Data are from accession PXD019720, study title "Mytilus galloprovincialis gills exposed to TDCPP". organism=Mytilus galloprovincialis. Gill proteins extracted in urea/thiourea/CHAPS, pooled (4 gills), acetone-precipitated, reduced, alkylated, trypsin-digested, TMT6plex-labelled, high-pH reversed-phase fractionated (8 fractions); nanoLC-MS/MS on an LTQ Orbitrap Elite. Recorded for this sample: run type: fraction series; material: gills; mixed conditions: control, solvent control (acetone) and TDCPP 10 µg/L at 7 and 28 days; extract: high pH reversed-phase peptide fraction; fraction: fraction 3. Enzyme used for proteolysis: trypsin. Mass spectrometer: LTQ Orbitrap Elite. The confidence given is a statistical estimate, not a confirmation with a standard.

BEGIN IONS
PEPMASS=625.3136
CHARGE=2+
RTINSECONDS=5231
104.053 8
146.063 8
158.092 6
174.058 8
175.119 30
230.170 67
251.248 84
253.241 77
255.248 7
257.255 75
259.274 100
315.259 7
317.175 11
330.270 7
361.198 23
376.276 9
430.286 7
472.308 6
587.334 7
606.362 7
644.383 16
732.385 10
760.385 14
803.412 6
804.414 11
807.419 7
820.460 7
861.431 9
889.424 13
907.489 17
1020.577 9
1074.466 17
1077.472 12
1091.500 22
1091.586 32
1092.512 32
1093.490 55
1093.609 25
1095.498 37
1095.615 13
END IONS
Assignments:
- imm. M, 104.05
- a1, 146.06
- y1-NH3, 158.09
- b1, 174.06
- y1, 175.12
- cleaved tag, 230.17
- y2, 361.20
- b4, 760.39
- a5, 861.43
- b5, 889.42
Leading candidate: (+42.01)-MDNK(+229.16)EWR
Conf.: very likely
Chemical formula: C51[13C]4H85N14[15N]O16S
Calculated mass: 1248.6124 Da
Mass error: +0.2 ppm
Bond coverage: 4 of 6
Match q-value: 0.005
Organism: Mytilus galloprovincialis
Measured neutral mass: 1248.613 Da
Residues the ladder does not order: D2-K4